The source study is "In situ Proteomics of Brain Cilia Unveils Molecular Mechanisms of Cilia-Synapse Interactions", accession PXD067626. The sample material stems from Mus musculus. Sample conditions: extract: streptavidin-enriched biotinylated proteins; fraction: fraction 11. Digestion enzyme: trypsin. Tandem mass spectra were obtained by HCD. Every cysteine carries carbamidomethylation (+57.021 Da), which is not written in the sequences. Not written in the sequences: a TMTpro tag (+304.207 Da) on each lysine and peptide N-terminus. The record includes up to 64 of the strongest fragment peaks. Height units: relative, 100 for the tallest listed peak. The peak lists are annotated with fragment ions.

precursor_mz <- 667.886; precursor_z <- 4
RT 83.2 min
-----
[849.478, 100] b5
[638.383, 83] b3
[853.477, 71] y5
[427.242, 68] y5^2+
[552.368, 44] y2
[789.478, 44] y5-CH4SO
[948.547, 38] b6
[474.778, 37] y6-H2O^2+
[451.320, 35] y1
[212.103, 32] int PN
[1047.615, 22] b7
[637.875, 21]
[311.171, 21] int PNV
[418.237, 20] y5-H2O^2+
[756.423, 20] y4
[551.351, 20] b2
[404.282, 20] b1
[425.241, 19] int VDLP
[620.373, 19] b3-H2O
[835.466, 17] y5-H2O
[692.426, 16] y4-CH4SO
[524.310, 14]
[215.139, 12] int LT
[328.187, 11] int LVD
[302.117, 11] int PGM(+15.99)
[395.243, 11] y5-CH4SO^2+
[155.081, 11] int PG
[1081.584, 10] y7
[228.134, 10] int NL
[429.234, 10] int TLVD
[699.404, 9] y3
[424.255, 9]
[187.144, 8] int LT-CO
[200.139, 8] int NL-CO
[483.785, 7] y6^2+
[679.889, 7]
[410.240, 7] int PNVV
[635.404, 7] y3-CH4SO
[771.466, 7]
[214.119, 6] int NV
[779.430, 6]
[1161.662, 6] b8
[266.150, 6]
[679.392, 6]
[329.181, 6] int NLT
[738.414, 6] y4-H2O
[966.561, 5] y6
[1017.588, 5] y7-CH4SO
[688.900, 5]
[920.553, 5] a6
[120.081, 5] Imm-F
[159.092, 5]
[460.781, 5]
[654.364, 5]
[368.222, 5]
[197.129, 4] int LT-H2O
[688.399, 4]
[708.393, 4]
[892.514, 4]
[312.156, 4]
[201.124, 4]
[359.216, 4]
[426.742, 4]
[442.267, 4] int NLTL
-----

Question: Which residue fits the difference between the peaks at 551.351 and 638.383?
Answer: Observed difference: 87.032. Matching residue: serine (S). Residue mass: 87.032.

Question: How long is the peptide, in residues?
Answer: 19 residues in total.

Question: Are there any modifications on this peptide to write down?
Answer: Yes, this peptide carries oxidation on M17.

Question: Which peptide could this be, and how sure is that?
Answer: VFSPNVVNLTLVDLPGM(+15.99)TK
Certainty: 99%